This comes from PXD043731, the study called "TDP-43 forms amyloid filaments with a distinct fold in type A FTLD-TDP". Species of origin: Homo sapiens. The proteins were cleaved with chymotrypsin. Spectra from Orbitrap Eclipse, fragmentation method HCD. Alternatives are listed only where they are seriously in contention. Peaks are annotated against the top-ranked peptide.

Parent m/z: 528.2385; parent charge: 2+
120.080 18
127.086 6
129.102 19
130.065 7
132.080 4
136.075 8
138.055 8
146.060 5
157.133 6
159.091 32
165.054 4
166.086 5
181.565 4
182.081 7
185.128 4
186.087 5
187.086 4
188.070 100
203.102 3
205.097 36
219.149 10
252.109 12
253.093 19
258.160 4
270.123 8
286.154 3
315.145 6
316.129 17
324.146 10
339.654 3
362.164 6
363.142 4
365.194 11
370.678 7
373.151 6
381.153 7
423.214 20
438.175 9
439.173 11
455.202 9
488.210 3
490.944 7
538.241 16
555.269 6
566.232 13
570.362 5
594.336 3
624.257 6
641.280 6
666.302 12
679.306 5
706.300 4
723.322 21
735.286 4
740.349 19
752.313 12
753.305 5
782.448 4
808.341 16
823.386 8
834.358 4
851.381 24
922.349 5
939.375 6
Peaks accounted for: 205.097 is y1, 159.091 is Imm-W, 851.381 is b7, 723.322 is b6, 423.214 is b3, 316.129 is y2-17, 538.241 is b4, 666.302 is b5, 752.313 is y6-18, 439.173 is int WHD, 438.175 is int HDQG, 823.386 is a7, 381.153 is int HDQ, 373.151 is y3-17, 315.145 is y2-18, 362.164 is b6^2+, 939.375 is y7-17, 187.086 is y1-18, 706.300 is b6-17, 258.160 is a2, 834.358 is b7-17, 286.154 is b2
Putative peptide: VWHDQGQW
Estimated confidence: 99%
Explained intensity: 40%
Bonds covered: 6 of 7
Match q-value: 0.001
Protein match: Brevican core protein (BCAN, Q96GW7)
Location: 788-795
Species: Homo sapiens
Measured neutral mass: 1054.462 Da
Termini: one end was not made by the enzyme